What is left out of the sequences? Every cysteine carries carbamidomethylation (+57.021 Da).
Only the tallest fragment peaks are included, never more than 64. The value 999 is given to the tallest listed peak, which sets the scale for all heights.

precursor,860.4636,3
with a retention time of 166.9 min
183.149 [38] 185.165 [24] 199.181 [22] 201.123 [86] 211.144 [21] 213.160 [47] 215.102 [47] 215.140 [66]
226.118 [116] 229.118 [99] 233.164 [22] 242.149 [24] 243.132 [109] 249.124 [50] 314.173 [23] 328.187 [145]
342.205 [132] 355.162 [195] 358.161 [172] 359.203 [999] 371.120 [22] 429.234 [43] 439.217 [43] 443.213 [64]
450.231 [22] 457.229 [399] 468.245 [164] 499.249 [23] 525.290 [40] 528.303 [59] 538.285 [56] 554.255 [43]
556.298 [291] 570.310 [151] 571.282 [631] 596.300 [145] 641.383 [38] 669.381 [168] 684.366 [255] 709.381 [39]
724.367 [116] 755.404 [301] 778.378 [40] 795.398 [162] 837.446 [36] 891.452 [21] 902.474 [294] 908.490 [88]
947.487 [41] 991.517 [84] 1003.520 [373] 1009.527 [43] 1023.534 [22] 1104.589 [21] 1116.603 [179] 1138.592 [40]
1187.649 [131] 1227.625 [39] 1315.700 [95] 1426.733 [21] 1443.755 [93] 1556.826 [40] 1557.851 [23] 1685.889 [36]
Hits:
1) VDIEVLPQELQQALTFALPDPSR	very strong, 99%
Mods: none; Elemental formula: C116H187N29O37; Calculated mass: 2578.3643 Da; Precursor mass error: +1.8 ppm; Intensity explained: 83%; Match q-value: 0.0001; Protein match: MAP kinase-activating death domain protein (Madd, Q80U28); Position in protein: 266-288; Protein's organism: Mus musculus; Measured neutral mass: 2578.369 Da
What each peak is: 359.20: y3; 571.28: y5; 457.23: b4; 1003.52: y9; 755.40: y7; 902.47: y8; 556.30: b5; 684.37: y6; 355.16: int PQE; 1116.60: y10; 358.16: int DIE; 669.38: b6; 468.25: int LPQE; 328.19: b3; 596.30: int PQELQ; 1187.65: y11; 226.12: int PQ; 243.13: int IE; 229.12: int DI; 1315.70: y12; 1443.76: y13; 201.12: int DI-CO; 215.14: int LT; 528.30: a5; 538.29: b5-H2O; 249.12: int TF; 215.10: b2; 213.16: int VL; 429.23: a4; 554.26: y5-NH3; 439.22: b4-H2O; 947.49: y17-NH3^2+; 641.38: a6; 183.15: int LP-CO; 1685.89: y15; 242.15: int LQ; 185.17: int VL-CO; 499.25: int QELQ; 1023.53: b9; 211.14: int LP; 1426.73: y13-NH3

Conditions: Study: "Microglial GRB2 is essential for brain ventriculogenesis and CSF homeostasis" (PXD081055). The sample under study is from Mus musculus. Recorded for this sample: material: whole brain; genotype: microglia-specific Grb2 knockout (Cx3cr1-Cre Grb2 fl/fl); health: hydrocephalus. Proteins were digested with trypsin. Acquisition details: instrument Q Exactive Plus, fragmentation HCD.